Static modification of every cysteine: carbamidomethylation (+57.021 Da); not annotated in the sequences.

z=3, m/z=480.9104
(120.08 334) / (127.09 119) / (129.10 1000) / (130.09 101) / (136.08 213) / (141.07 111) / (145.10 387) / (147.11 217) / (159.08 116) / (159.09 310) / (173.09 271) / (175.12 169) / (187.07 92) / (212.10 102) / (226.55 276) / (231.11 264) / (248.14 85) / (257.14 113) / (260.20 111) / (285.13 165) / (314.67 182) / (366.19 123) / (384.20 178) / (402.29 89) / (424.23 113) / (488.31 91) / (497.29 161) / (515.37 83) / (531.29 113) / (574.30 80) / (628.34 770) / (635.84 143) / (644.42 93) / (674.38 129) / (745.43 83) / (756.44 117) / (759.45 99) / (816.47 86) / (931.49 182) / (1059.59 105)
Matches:
1. QFENYDELVKR 99%
Mods: none
Calculated monoisotopic mass: 1439.7045 Da
Precursor mass error: +3.4 ppm
Explained intensity: 16%
Cleavages seen: 5 of 10
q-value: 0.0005
Protein: DNA mismatch repair protein MutL (Ferpe_1971, H9UES6)
Taxon: Fervidobacterium pennivorans
Precursor neutral mass: 1439.709 Da
Labelled peaks:
| m/z | ion |
|---|---|
| 120.08 | Imm-F |
| 136.08 | Imm-Y |
| 175.12 | y1 |
| 759.45 | y6 |
| 644.42 | y5 |
| 402.29 | y3 |
| 248.14 | a2 |
| 515.37 | y4 |
| 574.30 | y9-H2O²⁺ |
Likely interfering peptide: ATPNKDAAWEVLK, 3+, precursor 481.59. Ions: y1 147.11, b2 173.09, y2 260.20, y4 488.31, y6 745.43, y7 816.47, y9 1059.59

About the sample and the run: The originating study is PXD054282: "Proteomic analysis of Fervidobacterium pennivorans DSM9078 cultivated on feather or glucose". Species: Fervidobacterium pennivorans DSM 9078. The sample: strain: DSM 9078; genome: CP003260. Proteins were proteolysed with trypsin. Acquisition was done on Orbitrap Exploris 480.